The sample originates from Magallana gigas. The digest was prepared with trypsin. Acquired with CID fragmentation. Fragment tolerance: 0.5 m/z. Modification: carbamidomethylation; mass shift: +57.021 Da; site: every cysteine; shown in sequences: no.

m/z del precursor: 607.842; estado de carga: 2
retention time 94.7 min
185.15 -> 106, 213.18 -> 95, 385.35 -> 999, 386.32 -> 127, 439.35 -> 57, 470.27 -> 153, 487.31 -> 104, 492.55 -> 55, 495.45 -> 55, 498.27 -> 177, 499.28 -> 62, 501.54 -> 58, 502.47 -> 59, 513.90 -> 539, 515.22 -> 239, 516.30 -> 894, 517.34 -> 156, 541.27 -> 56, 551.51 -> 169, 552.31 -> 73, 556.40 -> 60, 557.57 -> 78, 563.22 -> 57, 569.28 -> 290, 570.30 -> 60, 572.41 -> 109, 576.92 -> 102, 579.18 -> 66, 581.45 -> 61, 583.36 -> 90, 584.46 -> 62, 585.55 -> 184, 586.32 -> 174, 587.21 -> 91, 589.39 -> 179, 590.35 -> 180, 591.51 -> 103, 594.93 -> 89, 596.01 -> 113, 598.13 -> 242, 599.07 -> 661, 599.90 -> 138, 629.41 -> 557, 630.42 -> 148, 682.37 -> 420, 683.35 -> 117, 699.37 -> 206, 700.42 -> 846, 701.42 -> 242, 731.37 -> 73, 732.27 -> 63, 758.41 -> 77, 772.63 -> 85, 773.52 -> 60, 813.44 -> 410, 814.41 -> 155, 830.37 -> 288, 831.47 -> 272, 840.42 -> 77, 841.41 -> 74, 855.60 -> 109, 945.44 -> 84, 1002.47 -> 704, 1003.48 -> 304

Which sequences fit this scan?
- LVGNMALMPLR (prob. 99%)

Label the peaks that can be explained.
185.15 = a2 | 213.18 = b2 | 385.35 = y3 | 386.32 = y3 isotope | 487.31 = a5 | 498.27 = b5-NH3 or y4-H2O | 515.22 = b5 | 516.30 = y4 | 517.34 = y4 isotope | 551.51 = y10 2+ | 569.28 = b6-NH3 | 570.30 = b6-NH3 isotope | 599.07 = parent-H2O 2+ | 629.41 = y5 | 630.42 = y5 isotope | 682.37 = b7-NH3 | 699.37 = b7 | 700.42 = y6 | 701.42 = y6 isotope | 813.44 = b8-NH3 | 830.37 = b8 | 831.47 = y7 | 945.44 = y8 | 1002.47 = y9 | 1003.48 = y9 isotope

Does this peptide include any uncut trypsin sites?
No missed cleavages.